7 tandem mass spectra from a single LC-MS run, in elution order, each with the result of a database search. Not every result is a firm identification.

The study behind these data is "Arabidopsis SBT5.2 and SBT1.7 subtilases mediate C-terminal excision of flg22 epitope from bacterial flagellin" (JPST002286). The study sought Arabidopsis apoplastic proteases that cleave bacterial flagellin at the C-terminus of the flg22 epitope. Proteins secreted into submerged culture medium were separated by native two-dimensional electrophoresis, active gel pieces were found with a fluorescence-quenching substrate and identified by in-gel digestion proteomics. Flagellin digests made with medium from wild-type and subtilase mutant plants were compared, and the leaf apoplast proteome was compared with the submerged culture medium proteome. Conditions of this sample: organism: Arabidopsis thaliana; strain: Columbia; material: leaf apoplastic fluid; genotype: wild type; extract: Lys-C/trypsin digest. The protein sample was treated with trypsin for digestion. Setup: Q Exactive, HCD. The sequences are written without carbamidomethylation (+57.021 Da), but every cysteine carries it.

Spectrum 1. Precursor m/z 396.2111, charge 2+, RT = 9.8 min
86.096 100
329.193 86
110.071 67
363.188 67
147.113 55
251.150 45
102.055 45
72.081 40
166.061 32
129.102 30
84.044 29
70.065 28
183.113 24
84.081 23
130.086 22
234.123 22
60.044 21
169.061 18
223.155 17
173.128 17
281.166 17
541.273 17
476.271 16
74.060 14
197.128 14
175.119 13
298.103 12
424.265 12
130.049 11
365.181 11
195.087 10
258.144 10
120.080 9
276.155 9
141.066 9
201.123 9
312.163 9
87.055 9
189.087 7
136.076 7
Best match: TVDLSEK (0.60) or SLDISEK (0.25)
Another sequence also explains some of the peaks.
Peaks accounted for, assuming the first:
ion	m/z
imm(L/I)	86.10
y3	363.19
y1	147.11
imm(E)	102.06
imm(V)	72.08
y1-H2O	129.10
imm(E-H2O)	84.04
b2-H2O	183.11
imm(K-NH3)	84.08
y1-NH3	130.09
imm(S)	60.04
a2	173.13
y4	476.27
a1	74.06
y2-H2O	258.14
y2	276.16
b2	201.12

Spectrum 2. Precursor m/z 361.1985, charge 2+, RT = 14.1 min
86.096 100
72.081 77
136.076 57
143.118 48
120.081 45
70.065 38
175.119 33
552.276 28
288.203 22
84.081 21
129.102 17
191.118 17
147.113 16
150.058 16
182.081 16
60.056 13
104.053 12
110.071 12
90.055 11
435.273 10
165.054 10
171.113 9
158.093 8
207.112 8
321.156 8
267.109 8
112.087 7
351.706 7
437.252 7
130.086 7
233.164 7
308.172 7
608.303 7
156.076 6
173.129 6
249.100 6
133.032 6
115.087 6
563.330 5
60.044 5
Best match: not identified

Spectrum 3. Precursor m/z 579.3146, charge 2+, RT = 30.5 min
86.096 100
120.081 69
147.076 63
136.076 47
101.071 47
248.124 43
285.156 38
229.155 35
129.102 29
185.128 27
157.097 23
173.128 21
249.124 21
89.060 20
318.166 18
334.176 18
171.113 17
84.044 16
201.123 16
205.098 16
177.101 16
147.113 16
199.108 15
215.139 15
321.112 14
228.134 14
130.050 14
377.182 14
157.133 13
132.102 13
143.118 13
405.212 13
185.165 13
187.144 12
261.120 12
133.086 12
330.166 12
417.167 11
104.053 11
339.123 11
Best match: no confident match

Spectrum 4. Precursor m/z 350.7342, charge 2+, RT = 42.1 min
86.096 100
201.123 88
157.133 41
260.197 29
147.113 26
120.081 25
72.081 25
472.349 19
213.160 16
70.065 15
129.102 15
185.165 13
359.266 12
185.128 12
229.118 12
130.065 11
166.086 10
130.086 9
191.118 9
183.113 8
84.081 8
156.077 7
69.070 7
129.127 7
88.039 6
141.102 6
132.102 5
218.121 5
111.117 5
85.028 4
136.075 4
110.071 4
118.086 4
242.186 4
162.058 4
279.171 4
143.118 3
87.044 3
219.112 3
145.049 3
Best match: no peptide assigned

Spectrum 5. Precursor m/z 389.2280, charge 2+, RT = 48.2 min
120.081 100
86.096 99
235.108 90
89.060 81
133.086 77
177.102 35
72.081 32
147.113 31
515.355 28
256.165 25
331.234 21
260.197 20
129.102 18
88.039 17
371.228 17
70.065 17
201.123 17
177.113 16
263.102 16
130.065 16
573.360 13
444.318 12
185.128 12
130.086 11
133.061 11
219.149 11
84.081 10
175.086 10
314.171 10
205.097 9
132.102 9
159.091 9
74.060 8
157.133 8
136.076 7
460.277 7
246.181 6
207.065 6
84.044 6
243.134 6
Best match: DFALALK (0.90)
Formula: C37H60N8O10
Peaks accounted for:
ion	m/z
imm(F)	120.08
imm(L/I)	86.10
a2	235.11
y1	147.11
y5	515.36
int(ALA)	256.17
y3	331.23
y2	260.20
y1-H2O	129.10
a1	88.04
b2	263.10
y4	444.32
int(AL)	185.13
y1-NH3	130.09
imm(K-NH3)	84.08
int(AL-CO)	157.13

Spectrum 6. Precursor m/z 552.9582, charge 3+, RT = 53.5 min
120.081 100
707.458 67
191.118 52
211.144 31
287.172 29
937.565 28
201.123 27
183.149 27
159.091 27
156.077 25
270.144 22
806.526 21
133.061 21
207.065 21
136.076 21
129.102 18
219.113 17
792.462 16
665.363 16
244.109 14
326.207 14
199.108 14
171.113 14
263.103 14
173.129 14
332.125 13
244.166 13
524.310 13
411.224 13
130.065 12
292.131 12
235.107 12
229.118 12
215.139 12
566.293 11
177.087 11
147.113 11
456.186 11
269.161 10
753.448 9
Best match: AFEEGWMVPRPPLK (0.90)
Formula: C78H117N19O19S
Peaks accounted for:
ion	m/z
imm(F)	120.08
y6	707.46
a2	191.12
y8	937.57
imm(W)	159.09
y7	806.53
y1-H2O	129.10
b2	219.11
y1	147.11

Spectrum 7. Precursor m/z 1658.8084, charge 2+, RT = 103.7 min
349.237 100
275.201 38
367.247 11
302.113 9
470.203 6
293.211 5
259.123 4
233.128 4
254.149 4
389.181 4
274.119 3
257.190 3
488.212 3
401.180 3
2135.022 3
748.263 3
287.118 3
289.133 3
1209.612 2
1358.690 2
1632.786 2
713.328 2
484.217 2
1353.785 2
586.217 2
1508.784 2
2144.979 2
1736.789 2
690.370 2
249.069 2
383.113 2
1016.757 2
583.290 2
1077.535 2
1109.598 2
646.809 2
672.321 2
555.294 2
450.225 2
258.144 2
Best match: none found